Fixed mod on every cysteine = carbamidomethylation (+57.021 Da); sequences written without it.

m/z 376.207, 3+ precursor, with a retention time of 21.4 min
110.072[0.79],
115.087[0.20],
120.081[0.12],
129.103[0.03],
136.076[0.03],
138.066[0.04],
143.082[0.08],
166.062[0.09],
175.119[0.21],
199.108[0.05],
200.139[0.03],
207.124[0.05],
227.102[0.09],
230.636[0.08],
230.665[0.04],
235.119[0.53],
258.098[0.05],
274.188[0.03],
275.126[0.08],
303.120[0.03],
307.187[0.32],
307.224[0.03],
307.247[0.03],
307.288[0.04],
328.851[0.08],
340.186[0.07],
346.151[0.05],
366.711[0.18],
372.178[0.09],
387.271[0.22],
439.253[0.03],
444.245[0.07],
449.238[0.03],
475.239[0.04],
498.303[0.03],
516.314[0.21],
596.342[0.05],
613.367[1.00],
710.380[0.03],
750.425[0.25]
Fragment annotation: 175.119: y1 +R, 274.188: y2 +V, 387.271: y3 +L, 516.314: y4 +E, 613.367: y5 +P, 307.187: y5²⁺, 750.425: y6 +H, 444.245: y7²⁺ +H, 328.851: y8³⁺ +P, 143.082: b2 +AA, 498.303: y4-H2O, 596.342: y5-NH3, 366.711: y6-H2O²⁺, 115.087: a2, 199.108: int PE-CO, 207.124: int PH-CO, 227.102: int PE, 235.119: int PH, 275.126: int HH, 340.186: int PEL, 372.178: int PHH, 439.253: int PELV, 110.072: immonium H
Potential peptides:
1. AAPHHPELVR: firm, 99%
Molecular formula: C50H79N17O13 | Explained intensity: 86%

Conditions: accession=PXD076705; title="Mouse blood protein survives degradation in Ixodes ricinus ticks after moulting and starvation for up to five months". Origin (species): Ixodes ricinus. Conditions of this sample: material: whole tick protein extract (pooled ticks). The protease used was trypsin. The peptide ions were fragmented by HCD; the mass spectrometer was Q Exactive HF.